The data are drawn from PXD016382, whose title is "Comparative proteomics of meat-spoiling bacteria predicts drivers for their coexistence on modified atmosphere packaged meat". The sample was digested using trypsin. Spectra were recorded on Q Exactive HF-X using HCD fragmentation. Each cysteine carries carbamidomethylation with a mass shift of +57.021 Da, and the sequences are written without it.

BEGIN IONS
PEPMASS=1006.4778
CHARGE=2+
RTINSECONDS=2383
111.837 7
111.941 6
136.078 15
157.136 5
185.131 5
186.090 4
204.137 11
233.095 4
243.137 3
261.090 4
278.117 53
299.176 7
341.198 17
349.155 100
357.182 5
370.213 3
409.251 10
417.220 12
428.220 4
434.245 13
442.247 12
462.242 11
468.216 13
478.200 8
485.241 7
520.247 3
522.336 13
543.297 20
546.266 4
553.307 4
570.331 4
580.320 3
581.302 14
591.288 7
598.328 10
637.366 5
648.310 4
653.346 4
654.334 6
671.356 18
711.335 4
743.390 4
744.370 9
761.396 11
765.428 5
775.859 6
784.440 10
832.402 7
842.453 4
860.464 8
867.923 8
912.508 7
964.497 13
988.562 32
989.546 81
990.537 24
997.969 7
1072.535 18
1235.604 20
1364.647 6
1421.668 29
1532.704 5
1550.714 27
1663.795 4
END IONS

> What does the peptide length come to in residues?
17 residues long.

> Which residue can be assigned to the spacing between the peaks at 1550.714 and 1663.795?
They sit 113.081 apart, and that matches leucine or isoleucine (L/I) (residue mass 113.084).

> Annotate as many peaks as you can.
{"y2 +GK": 204.137, "y3 +H": 341.198, "y4 +T": 442.247, "y5 +T": 543.297, "y6 +Q": 671.356, "y7 +I": 784.440, "y8 +Q": 912.508, "y9 +C": 1072.535, "y10 +Y": 1235.604, "y11 +E": 1364.647, "y12 +G": 1421.668, "y12 2+": 711.335, "y13 +E": 1550.714, "y13 2+": 775.859, "y14 +I": 1663.795, "y14 2+": 832.402, "y15 2+ +A": 867.923, "b2 +YN": 278.117, "b3 +A": 349.155, "b4 +I": 462.242, "b5 +E": 591.288, "b6 +G": 648.310, "y6-H2O": 653.346, "y6-NH3": 654.334, "y13-H2O": 1532.704, "b2-NH3": 261.090, "a4": 434.245, "p-NH3 2+": 997.969, "int AI-CO": 157.136, "int AI": 185.131, "int NA": 186.090, "int IE": 243.137, "int NAI": 299.176, "int QIQ": 370.213, "int NAIE": 428.220, "Y immonium": 136.078}

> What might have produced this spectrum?
YNAIEGEYCQIQTTHGK
Probability correct: 99%

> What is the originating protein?
Peptidase M42 (CKN69_08090, A0A2R7ZZD8, Carnobacterium divergens), residues 93 to 109 (other genes whose proteins hold it: 1).

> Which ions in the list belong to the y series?
y2, y3, y4, y5, y6, y7, y8, y9, y10, y11, y12, y13, y14 and y15.

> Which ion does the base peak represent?
m/z 349.155: b3, the first 3 residues (YNA), charge 1+.